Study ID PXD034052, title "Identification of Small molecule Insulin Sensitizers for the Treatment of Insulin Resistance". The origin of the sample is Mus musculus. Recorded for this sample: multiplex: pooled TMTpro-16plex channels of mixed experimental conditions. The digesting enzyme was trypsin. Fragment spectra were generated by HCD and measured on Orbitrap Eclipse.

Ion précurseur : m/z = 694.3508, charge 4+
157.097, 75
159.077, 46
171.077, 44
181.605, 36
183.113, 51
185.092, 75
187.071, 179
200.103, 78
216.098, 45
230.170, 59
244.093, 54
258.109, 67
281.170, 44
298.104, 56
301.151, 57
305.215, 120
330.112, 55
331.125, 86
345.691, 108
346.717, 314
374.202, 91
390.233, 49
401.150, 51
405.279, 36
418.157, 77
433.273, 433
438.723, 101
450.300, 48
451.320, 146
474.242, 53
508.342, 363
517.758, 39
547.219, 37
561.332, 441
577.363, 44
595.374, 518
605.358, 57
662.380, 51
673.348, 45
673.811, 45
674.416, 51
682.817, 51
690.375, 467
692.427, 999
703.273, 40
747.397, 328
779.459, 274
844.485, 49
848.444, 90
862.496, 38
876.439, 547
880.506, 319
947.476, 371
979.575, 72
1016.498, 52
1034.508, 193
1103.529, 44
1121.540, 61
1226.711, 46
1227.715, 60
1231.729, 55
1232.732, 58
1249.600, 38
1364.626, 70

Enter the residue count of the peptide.
It has 21 residues.

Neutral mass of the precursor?
2773.374 Da, found by subtracting 1.00728 from the m/z and multiplying the difference by 4.

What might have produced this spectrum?
(tmtpro)-QQEGEASSQDMTAQVTSPSGK(tmtpro) (high, 99%)

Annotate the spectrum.
* 692.427 = y4
* 876.439 = b5
* 595.374 = y3
* 690.375 = b3
* 561.332 = b2
* 433.273 = b1
* 947.476 = b6
* 508.342 = y2
* 747.397 = b4
* 880.506 = y6
* 346.717 = y4++
* 779.459 = y5
* 1034.508 = b7
* 187.071 = internal-EG
* 451.320 = y1
* 305.215 = tag ion
* 848.444 = a5
* 331.125 = internal-SQD
* 200.103 = internal-AQ
* 418.157 = internal-SSQD
* 185.092 = internal-SP
* 157.097 = internal-SP-CO
* 979.575 = y7
* 1364.626 = b10
* 258.109 = internal-QE
* 1121.540 = b8
* 301.151 = internal-TAQ
* 244.093 = internal-QD
* 1016.498 = b7-H2O
* 662.380 = a3
* 674.416 = y4-H2O
* 390.233 = y5++
* 159.077 = internal-AS
* 216.098 = internal-SQ
* 673.348 = b3-NH3
* 577.363 = y3-H2O
* 1103.529 = b8-H2O
* 1249.600 = b9
* 862.496 = y6-H2O
* 405.279 = a1

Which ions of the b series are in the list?
b1, b2, b3, b4, b5, b6, b7, b8, b9 and b10.